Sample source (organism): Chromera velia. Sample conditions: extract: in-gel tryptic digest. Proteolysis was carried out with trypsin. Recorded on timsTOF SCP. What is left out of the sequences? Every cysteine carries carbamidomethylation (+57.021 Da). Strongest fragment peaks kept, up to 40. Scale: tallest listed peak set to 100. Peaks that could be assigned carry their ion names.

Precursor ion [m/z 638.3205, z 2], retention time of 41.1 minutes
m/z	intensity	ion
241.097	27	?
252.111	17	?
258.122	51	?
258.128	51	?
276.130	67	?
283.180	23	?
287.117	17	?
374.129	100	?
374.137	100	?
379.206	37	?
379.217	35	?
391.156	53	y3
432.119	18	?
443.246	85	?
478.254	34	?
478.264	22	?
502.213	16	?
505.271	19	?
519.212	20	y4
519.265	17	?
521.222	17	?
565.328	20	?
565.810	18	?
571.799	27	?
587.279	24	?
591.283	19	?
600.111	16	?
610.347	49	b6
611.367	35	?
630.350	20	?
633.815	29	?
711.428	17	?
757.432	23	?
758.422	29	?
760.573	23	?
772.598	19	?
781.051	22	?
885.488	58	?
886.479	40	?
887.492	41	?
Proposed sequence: TPIANLFQWAD
P(correct): 0.75
Lower-ranked matches: another sequence or form, 0.25
Observed mass: 1274.626 Da